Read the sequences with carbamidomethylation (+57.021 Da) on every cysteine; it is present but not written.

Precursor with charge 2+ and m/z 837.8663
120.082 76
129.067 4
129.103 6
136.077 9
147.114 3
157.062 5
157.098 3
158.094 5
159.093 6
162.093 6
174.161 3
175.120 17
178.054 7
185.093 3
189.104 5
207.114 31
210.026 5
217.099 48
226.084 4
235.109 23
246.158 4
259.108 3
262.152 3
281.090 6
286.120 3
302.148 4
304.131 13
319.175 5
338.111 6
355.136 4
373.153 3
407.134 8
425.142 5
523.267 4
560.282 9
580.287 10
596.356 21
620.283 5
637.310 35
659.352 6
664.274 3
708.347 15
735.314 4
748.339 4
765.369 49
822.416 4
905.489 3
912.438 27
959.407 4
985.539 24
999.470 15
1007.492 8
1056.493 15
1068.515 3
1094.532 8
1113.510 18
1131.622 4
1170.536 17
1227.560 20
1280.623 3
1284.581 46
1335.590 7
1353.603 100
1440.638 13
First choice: SFSNVTKQDNYNEE (0.35)
Neutral mass: 1673.718 Da
Fragment matches:
120.082 76 Imm-F
129.067 4 ?
129.103 6 ?
136.077 9 Imm-Y
147.114 3 ?
157.062 5 ?
157.098 3 ?
158.094 5 ?
159.093 6 ?
162.093 6 ?
174.161 3 ?
175.120 17 ?
178.054 7 ?
185.093 3 ?
189.104 5 ?
207.114 31 a2
210.026 5 ?
217.099 48 b2-18
226.084 4 ?
235.109 23 b2
246.158 4 ?
259.108 3 ?
262.152 3 ?
281.090 6 ?
286.120 3 ?
302.148 4 ?
304.131 13 b3-18
319.175 5 ?
338.111 6 ?
355.136 4 ?
373.153 3 ?
407.134 8 ?
425.142 5 ?
523.267 4 ?
560.282 9 ?
580.287 10 ?
596.356 21 ?
620.283 5 y10^2+
637.310 35 ?
659.352 6 ?
664.274 3 ?
708.347 15 ?
735.314 4 ?
748.339 4 ?
765.369 49 ?
822.416 4 ?
905.489 3 ?
912.438 27 ?
959.407 4 ?
985.539 24 ?
999.470 15 ?
1007.492 8 b9
1056.493 15 ?
1068.515 3 ?
1094.532 8 ?
1113.510 18 ?
1131.622 4 ?
1170.536 17 ?
1227.560 20 ?
1280.623 3 ?
1284.581 46 ?
1335.590 7 y11-18
1353.603 100 y11
1440.638 13 y12

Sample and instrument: Sampled organism(s): Homo sapiens. Proximity-labelling proteomics to find proteins interacting with the Kv1.3 potassium channel in Jurkat T cells. TurboID was fused to the N or C terminus of Kv1.3, or to a C-terminal fusion lacking the PDZ-binding motif, and stably expressed. Biotinylated proteins (streptavidin pull-down) and whole-cell proteomes were compared with untransduced control cells (n=3 per group). Sample details: strain: Jurkat clone E6-1; material: cells; medium: RPMI-1640 with 10% FBS. For digestion, trypsin was used. Measurements were performed with Q Exactive as the instrument. Where isotope peaks gave a fragment's charge, it was converted to its singly charged m/z.